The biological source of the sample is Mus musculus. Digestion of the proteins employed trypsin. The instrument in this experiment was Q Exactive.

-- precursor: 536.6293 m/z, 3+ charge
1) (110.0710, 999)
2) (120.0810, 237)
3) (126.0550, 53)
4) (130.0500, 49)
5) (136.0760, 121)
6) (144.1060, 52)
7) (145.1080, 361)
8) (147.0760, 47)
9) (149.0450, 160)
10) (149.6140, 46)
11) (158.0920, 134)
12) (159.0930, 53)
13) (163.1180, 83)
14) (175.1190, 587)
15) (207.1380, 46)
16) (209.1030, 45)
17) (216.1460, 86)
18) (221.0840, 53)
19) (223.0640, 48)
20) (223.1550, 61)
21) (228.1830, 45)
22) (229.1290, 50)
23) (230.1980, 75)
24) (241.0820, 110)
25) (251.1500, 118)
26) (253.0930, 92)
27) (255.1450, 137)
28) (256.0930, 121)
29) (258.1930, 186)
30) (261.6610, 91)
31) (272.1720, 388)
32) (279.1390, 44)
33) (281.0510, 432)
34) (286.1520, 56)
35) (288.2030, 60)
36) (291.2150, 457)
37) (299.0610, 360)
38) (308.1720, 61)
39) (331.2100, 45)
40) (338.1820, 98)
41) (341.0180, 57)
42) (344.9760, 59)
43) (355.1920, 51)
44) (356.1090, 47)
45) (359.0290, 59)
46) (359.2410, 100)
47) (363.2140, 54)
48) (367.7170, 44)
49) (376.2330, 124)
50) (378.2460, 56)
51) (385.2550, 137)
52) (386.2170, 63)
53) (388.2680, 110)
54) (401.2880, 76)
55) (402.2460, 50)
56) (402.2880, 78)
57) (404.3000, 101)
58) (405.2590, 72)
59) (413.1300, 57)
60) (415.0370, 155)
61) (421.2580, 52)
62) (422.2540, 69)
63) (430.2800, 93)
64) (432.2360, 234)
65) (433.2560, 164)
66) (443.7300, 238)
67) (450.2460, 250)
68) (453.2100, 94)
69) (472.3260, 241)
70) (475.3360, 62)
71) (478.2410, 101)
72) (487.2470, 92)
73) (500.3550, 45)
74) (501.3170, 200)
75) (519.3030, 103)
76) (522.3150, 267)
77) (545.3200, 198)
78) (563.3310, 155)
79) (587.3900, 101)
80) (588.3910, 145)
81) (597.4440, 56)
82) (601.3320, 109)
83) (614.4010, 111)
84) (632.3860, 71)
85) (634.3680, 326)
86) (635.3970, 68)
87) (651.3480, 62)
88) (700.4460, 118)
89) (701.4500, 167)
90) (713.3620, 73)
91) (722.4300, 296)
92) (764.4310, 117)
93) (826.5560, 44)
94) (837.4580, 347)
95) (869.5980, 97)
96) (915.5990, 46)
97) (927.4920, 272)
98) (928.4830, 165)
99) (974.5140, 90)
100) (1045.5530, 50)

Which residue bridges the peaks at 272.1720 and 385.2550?
Difference 113.0830, in line with leucine or isoleucine (L/I) (residue mass 113.0841).

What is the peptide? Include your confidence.
[iTRAQ4plex]-AFSIAHDSLHIPR (firm, 99%)

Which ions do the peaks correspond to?
110.0710 is Imm-H; 120.0810 is Imm-F; 145.1080 is whole tag; 158.0920 is y(1)-17; 175.1190 is y(1); 209.1030 is AH internal; 216.1460 is b(1); 223.1550 is LH-28 internal; 251.1500 is LH internal; 253.0930 is HD internal; 255.1450 is y(2)-17; 261.6610 is y(4)^2; 272.1720 is y(2); 338.1820 is SLH internal; 363.2140 is b(2); 385.2550 is y(3); 386.2170 is b(6)^2; 422.2540 is a(3); 432.2360 is b(3)-18; 443.7300 is b(7)^2; 450.2460 is b(3); 453.2100 is HDSL internal; 478.2410 is b(8)-18^2; 487.2470 is b(8)^2; 522.3150 is y(4); 545.3200 is b(4)-18; 563.3310 is b(4); 634.3680 is b(5); 635.3970 is y(5); 722.4300 is y(6); 837.4580 is y(7); 974.5140 is y(8); 1045.5530 is y(9)

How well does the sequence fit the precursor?
That is an error of -2.5 ppm, since the calculated m/z is 536.6307.

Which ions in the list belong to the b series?
b1, b2, b3, b4, b5, b6, b7 and b8.